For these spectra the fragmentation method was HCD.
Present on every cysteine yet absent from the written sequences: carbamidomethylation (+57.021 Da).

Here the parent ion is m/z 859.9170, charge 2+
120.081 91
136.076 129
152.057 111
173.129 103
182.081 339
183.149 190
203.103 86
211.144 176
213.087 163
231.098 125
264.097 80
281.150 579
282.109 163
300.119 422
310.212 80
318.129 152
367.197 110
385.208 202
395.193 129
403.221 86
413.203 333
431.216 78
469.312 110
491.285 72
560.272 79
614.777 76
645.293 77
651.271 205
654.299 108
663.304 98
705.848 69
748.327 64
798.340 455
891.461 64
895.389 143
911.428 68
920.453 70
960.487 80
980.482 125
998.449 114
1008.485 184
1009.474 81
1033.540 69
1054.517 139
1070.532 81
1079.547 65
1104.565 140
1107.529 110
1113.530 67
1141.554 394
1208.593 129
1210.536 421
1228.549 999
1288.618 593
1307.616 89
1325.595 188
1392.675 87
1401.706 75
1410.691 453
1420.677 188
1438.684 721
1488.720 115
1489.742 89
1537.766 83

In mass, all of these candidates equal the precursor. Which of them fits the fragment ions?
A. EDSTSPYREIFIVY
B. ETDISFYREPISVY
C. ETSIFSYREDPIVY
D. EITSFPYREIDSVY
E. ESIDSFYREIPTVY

(C)

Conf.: very strong, 99%
Explained peaks:
b10	1228.549
b12	1438.684
y10	1288.618
y2	281.150
a12	1410.691
b3-H2O	300.119
b10-H2O	1210.536
y9	1141.554
y1	182.081
b4-H2O	413.203
int. PI-CO	183.149
b11	1325.595
b12-H2O	1420.677
int. PI	211.144
b2-H2O	213.087
b3	318.129
y8	1054.517
Y immonium	136.076
b2	231.098
y12	1488.720
b11-H2O 2+	654.299
b11 2+	663.304
F immonium	120.081
a4	403.221
a2	203.103
b13	1537.766
int. PIV	310.212
b5-H2O	560.272
b4	431.216
b10 2+	614.777
y11	1401.706
y4	491.285
b9	1113.530
y7	891.461